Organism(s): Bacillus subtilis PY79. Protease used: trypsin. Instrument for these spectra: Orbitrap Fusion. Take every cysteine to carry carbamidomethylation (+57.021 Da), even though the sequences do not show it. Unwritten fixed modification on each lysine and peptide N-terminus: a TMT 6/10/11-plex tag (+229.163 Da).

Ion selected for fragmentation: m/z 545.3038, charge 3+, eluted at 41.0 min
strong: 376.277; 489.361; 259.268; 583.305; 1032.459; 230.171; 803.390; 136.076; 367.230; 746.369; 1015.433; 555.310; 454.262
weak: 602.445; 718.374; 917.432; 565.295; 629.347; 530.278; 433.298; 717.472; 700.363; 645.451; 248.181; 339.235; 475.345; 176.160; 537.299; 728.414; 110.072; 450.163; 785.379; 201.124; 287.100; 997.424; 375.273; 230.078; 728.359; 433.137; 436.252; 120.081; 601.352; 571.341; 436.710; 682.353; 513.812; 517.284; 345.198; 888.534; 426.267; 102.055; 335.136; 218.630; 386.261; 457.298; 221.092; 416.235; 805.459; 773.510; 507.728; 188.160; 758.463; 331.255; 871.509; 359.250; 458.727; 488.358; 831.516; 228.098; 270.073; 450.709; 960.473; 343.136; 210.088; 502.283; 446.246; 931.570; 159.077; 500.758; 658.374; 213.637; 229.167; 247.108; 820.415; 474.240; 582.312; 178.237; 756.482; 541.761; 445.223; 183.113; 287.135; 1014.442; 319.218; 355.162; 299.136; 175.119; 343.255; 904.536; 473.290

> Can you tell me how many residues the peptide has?
Peptide length = 10 residues.

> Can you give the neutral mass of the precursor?
M = (m/z − 1.00728) × 3 = 1632.890 Da.

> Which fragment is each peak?
y1 = 376.277, y2 = 489.361, y3 = 602.445, y4 = 717.472, y5 = 831.516, y6 = 888.534, b1 = 367.230, b2 = 454.262, b3 = 583.305, b4 = 746.369, b5 = 803.390, b6 = 917.432, b7 = 1032.459, y1-NH3 = 359.250, y6-NH3 = 871.509, y8-NH3^2 = 582.312, b2-H2O = 436.252, b2-H2O^2 = 218.630, b3-H2O = 565.295, b4-H2O = 728.359, b5-H2O = 785.379, b6-NH3^2 = 450.709, b7-H2O = 1014.442, b7-NH3 = 1015.433, b7-H2O^2 = 507.728, a1 = 339.235, a2 = 426.267, a3 = 555.310, a4 = 718.374, internal YG = 221.092, internal ND = 230.078, internal GND = 287.100, internal YGN = 335.136, internal YGND = 450.163, immonium E = 102.055, immonium H = 110.072, immonium Y = 136.076, tag ion = 230.171

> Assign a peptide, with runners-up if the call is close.
1) HSEYGNDLLK (almost certain, 99%)